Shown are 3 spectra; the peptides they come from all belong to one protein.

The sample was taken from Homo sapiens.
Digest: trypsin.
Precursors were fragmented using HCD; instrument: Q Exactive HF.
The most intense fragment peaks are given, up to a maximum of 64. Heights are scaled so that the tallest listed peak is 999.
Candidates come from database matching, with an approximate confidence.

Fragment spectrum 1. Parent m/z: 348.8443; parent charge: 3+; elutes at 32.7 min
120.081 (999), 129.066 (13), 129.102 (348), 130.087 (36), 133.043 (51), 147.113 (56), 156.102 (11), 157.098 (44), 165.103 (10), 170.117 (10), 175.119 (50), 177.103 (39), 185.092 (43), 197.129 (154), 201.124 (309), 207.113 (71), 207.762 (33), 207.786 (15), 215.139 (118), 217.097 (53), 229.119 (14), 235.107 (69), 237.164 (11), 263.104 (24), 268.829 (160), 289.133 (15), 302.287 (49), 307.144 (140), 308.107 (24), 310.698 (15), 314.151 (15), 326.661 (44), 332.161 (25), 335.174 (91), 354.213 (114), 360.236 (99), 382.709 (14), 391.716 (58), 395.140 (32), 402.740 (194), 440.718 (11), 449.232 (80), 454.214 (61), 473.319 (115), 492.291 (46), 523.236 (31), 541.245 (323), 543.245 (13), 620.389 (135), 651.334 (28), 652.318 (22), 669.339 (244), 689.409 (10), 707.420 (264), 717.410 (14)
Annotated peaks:
120.081  imm. F
129.102  y1-H2O+
130.087  y1-NH3+
133.043  imm. C(cam)
147.113  y1+
201.124  int. DI-CO
229.119  int. DI
235.107  a2+
263.104  b2+
289.133  y2-H2O+
307.144  y2+
308.107  int. FC[+57.0215]
326.661  y5-NH3++
335.174  y5++
382.709  y6-H2O++
391.716  y6++
395.140  int. SFC[+57.0215]
440.718  y7-NH3++
449.232  y7++
454.214  y3+
523.236  y4-H2O+
541.245  y4+
651.334  y5-H2O+
652.318  y5-NH3+
669.339  y5+
Putative peptide: FDIKSFC[+57.0215]K - high, 99%
Likely co-fragmented peptide: ELPSFLGKR, charge 3, m/z 349.54; its peaks: y1+ 175.119, y3+ 360.236, y4+ 473.319, y5+ 620.389, y6+ 707.420

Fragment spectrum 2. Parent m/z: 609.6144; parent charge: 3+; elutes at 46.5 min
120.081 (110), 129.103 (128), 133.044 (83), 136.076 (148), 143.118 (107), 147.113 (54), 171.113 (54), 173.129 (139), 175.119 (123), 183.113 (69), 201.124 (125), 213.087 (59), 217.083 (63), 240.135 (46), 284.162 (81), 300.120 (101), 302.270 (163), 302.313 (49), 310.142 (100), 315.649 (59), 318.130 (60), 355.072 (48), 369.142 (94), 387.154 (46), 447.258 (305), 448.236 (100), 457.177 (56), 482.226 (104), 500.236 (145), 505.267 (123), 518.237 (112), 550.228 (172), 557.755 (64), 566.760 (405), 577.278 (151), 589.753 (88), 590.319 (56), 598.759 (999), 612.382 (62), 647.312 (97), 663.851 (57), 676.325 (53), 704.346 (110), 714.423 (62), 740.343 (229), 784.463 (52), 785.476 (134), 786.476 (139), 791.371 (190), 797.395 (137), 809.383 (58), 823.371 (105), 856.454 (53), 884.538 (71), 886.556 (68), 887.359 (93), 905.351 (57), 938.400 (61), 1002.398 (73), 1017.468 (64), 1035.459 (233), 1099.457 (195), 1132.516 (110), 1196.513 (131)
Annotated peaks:
133.044  imm. C(cam)
136.076  imm. Y
173.129  a2+
175.119  y1+
183.113  b2-H2O+
201.124  b2+
213.087  int. PD
217.083  int. SE
300.120  int. SET-H2O
310.142  int. PPD
318.130  int. SET
448.236  y3+
457.177  int. PPDM[+15.9949]
500.236  b5-H2O+
518.237  y8-CH4SO++
550.228  y8++
566.760  y9-CH4SO++
577.278  y4+
589.753  y9-H2O++
598.759  y9++
740.343  y5+
938.400  y7-CH4SO+
1002.398  y7+
1035.459  y8-CH4SO+
1099.457  y8+
1132.516  y9-CH4SO+
1196.513  y9+
Putative peptide: ISETSLPPDM[+15.9949]YEC[+57.0215]LR - high, 99%

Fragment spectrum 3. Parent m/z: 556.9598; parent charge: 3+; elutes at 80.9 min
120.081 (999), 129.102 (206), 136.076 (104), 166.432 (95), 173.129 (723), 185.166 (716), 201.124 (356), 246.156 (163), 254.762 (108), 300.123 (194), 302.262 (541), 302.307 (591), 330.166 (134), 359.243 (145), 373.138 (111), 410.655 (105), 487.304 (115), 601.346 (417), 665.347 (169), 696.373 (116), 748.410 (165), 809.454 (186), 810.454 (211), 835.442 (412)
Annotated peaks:
120.081  imm. F
136.076  imm. Y
173.129  a2+
201.124  b2+
246.156  y2+
330.166  b3+
359.243  y3+
487.304  y4+
601.346  y5+
748.410  y6+
835.442  y7+
Putative peptide: SLEYLDLSFNQIAR - high, 99%

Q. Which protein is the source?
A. Lumican (LUM, P51884).

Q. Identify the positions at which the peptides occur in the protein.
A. SLEYLDLSFNQIAR (185-198), FDIKSFCK (289-296), ISETSLPPDMYECLR (316-330).

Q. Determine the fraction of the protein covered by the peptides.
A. 11% (37 of 338 residues).